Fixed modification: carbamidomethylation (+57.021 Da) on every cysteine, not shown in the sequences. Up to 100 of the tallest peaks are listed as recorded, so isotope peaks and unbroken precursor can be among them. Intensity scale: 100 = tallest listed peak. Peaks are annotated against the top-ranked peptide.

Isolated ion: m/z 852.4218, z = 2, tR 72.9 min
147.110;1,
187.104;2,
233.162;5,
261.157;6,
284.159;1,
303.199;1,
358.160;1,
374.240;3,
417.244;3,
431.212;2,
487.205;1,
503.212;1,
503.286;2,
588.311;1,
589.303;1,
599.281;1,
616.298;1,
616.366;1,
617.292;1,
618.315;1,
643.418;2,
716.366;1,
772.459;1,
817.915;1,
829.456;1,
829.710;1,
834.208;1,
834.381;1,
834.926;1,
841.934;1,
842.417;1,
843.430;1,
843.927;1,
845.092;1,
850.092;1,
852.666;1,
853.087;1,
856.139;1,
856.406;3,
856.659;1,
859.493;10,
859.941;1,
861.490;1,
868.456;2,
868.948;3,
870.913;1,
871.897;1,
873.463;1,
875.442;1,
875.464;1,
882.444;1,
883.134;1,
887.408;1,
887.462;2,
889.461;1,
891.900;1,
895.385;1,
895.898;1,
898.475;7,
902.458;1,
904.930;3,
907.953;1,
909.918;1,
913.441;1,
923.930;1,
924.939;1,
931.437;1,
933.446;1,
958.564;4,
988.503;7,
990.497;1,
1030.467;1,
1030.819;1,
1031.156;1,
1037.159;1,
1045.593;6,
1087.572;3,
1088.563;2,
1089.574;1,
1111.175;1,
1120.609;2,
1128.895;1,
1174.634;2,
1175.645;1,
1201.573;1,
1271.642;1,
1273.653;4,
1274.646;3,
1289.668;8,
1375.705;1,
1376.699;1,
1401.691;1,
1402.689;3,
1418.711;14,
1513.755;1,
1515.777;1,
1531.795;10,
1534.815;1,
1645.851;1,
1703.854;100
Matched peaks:
374.240,y(3) +NLK
503.286,y(4) +E
616.366,y(5) +L
873.463,y(7) +QE
988.503,y(8) +D
1087.572,y(9) +V
1273.653,y(10) +W
1402.689,y(11) +E
1515.777,y(12) +L
431.212,b(4)
617.292,b(5) +W
716.366,b(6) +V
1201.573,b(10)
284.159,b(3)-H2O
599.281,b(5)-H2O
589.303,a(5)
843.430,precursor-H2O^2+
1703.854,precursor
843.927,precursor-H2O^2+ M+1
1274.646,y(10) M+1
Candidate: TSLEWVDQELENLK (confidence 90%)
Elemental formula: C75H118N18O27; Error: -7.2 ppm; Backbone bonds with an ion: 9 of 13; Order not fixed by the main ion series: T1-S2, Q8-E9, N12-K14

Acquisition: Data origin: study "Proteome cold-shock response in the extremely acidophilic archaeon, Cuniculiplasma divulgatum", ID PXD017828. The sample was obtained from Cuniculiplasma divulgatum. Conditions of this sample: strain: S5 (JCM 30642T); material: cells; medium: modified DSMZ medium 88. Protease for the digest: trypsin.